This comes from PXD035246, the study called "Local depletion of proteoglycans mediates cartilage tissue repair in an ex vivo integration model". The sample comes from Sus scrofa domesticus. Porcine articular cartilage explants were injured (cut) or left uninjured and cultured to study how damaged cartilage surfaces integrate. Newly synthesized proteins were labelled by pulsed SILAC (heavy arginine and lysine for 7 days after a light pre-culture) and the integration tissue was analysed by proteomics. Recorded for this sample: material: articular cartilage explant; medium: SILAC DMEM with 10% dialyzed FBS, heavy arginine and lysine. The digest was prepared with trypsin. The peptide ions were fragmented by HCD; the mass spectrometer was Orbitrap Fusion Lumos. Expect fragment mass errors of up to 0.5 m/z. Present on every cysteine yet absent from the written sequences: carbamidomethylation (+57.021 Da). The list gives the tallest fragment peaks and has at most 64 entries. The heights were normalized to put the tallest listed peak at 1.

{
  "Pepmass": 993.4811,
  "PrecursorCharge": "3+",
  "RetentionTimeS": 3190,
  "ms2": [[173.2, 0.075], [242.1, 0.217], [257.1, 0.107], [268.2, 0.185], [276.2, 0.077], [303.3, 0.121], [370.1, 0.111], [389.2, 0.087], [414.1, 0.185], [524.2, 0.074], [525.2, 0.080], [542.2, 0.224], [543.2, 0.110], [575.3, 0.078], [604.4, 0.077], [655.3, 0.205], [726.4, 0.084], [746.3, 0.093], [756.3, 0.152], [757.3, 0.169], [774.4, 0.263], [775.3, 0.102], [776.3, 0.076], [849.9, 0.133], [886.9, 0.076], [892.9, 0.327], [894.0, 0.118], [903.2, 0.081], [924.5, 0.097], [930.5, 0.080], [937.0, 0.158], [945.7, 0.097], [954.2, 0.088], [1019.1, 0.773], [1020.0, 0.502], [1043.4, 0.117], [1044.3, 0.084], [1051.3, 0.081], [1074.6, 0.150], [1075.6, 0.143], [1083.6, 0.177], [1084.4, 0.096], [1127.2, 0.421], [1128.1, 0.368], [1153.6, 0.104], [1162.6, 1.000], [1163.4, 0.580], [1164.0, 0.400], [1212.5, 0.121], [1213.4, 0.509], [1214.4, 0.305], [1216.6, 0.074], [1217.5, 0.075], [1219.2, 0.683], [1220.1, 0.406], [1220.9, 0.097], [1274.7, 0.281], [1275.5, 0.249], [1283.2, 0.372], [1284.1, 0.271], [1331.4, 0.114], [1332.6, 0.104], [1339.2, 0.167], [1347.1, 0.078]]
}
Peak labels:
* 276.2 = y2 +EK
* 389.2 = y3 +I
* 575.3 = y5 +SV
* 1216.6 = y10
* 1331.4 = y11 +D
* 1019.1 = y17²⁺
* 1083.6 = y18²⁺ +E
* 1127.2 = y19²⁺ +S
* 1162.6 = y20²⁺ +A
* 1219.2 = y21²⁺ +I
* 1283.2 = y22²⁺ +Q
* 1347.1 = y23²⁺ +Q
* 173.2 = b2 +AT
* 414.1 = b4 +LQ
* 542.2 = b5 +Q
* 655.3 = b6 +I
* 726.4 = b7 +A
* 1074.6 = y18-H2O²⁺
* 1153.6 = y20-H2O²⁺
* 268.2 = b3-H2O
* 524.2 = b5-H2O
* 525.2 = b5-NH3
* 924.5 = b9-H2O
* 954.2 = y8 or b17-H2O²⁺
Assignment: ATLQQIASEPQDEHVDYVESYSVIEK
Est. probability: 0.99
Modified residues: none | Elemental formula: C130H200N32O48 | Error: +0.7 ppm | Backbone bonds with an ion: 13 of 25 | Observed mass: 2977.421 Da